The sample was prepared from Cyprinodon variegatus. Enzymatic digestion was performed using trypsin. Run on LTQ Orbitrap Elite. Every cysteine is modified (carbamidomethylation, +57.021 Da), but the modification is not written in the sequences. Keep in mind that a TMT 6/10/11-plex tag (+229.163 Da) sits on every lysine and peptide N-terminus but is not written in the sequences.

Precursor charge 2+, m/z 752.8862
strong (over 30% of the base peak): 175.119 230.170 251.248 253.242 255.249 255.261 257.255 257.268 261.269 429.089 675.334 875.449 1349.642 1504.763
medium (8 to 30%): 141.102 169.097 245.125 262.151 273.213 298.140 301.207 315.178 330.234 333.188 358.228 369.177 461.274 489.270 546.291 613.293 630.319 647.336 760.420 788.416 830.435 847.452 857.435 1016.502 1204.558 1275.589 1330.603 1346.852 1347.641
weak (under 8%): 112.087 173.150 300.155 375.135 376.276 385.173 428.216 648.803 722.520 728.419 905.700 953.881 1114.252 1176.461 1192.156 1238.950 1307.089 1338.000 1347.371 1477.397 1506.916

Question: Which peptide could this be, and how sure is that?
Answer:
* AGMGELSPAEASR (prob. 0.99)

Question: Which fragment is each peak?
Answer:
  230.170 cleaved tag
  1504.763 p
  675.334 b5
  875.449 b7
  175.119 y1
  788.416 b6
  273.213 a1
  830.435 y8
  358.228 b2
  647.336 a5
  369.177 int PAEA
  630.319 y6
  546.291 b4
  333.188 y3
  301.207 b1
  1204.558 y12
  760.420 a6
  1016.502 y10
  315.178 y3-18
  298.140 int PAE
  847.452 a7
  613.293 y6-17
  262.151 y2
  489.270 b3
  245.125 y2-17
  857.435 b7-18
  461.274 a3
  330.234 a2
  300.155 int GEL
  375.135 int GMGE
  112.087 imm(R-17)
  385.173 int SPAE

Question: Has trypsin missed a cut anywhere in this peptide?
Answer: Missed cleavages: none.

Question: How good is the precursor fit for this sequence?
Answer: Since the calculated m/z is 752.8850, the error works out to +1.6 ppm.